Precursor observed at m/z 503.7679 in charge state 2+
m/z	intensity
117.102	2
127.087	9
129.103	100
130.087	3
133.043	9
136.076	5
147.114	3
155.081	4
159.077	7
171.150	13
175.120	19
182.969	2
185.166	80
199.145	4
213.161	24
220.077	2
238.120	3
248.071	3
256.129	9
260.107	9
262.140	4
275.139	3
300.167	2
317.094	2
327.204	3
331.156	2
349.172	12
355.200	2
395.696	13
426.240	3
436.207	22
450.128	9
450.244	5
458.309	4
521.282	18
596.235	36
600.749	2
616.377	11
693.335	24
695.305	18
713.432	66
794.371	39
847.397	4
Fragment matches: y1 +K 147.114; y2 +D 262.140; y3 +S 349.172; y4 +S 436.207; y5 +C(cam) 596.235; y6 +V 695.305; y7 +V 794.371; b2 +LV 213.161; y1-H2O 129.103; y1-NH3 130.087; a2 185.166; int. C(cam)SSD 450.128; imm C(cam) 133.043
Interpretation: LVVVC(cam)SSDK, probability 99%
Modified residues: carbamidomethylation on C5; Chemical formula: C42H75N11O15S; Theoretical neutral mass: 1005.5165 Da; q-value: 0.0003; Observed mass: 1005.521 Da; Order taken from the database: L1-V2

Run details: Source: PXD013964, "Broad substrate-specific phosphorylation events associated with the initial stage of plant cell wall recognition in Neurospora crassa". The sample originates from Neurospora crassa. For digestion, trypsin was used. Spectra were acquired on Q Exactive.